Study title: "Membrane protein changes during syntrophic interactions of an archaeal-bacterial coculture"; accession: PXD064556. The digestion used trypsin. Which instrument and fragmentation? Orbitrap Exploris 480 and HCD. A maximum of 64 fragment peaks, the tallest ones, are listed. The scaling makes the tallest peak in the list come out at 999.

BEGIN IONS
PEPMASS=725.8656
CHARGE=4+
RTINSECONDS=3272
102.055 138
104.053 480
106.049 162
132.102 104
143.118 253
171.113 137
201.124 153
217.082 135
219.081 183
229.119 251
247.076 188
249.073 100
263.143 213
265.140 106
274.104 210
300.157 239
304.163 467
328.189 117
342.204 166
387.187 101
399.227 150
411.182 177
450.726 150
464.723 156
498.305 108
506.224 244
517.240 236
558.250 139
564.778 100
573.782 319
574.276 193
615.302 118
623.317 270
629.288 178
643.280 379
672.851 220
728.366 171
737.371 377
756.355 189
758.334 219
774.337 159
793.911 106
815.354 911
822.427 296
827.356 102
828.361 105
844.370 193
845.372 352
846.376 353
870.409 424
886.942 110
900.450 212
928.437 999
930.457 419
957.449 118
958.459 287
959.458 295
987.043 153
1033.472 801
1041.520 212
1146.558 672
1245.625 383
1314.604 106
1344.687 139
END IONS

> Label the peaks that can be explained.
[(928.437, "b9"), (815.354, "b8"), (1033.472, "y8"), (1146.558, "y9"), (104.053, "imm(M)"), (304.163, "y2"), (870.409, "y7"), (930.457, "y16(2+)"), (1245.625, "y10"), (643.280, "y5"), (737.371, "y12(2+)"), (573.782, "y9(2+)"), (822.427, "y14(2+)"), (623.317, "y10(2+)"), (143.118, "GL-CO internal"), (229.119, "EV internal"), (506.224, "y4"), (300.157, "EGL internal"), (517.240, "y8(2+)"), (672.851, "y11(2+)"), (758.334, "b7"), (1041.520, "b10"), (274.104, "SEG internal"), (629.288, "b6"), (411.182, "b4"), (728.366, "y12-H2O(2+)"), (342.204, "IEV internal"), (464.723, "b9(2+)"), (201.124, "LS internal"), (399.227, "GIEV internal"), (558.250, "b5"), (1344.687, "y11"), (102.055, "imm(E)"), (171.113, "GL internal"), (217.082, "SE internal"), (328.189, "EVV internal"), (886.942, "y15(2+)"), (793.911, "y13(2+)"), (387.187, "LSEG internal"), (564.778, "b11(2+)")]

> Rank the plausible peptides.
1. MAHAFAEGLLSEGIEVVIYNLHSDER (0.99)